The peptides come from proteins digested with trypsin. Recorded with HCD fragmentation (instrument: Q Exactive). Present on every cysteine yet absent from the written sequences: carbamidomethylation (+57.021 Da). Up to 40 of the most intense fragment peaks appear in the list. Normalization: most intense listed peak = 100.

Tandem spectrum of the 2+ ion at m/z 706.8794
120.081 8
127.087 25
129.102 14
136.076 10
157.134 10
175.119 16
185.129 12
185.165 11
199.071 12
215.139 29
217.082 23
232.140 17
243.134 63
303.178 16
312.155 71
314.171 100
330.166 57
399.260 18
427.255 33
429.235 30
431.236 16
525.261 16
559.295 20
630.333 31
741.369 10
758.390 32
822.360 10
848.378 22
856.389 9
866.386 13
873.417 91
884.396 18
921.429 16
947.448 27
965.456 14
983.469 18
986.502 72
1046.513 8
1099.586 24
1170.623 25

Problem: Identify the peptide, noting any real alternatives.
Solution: LEALLDQAQQAGR
Reliability: confident, 99%
Competing matches: none

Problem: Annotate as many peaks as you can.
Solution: 157.134 int AL-CO, 175.119 y1, 185.129 int AL, 215.139 a2, 232.140 y2, 243.134 b2, 303.178 y3, 314.171 b3, 399.260 a4, 427.255 b4, 431.236 y4, 559.295 y5, 630.333 y6, 741.369 y7-NH3, 758.390 y7, 856.389 y8-NH3, 873.417 y8, 986.502 y9, 1099.586 y10, 1170.623 y11

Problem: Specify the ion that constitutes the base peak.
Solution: m/z 314.171 represents b3, namely the first 3 residues (LEA), charge 1+.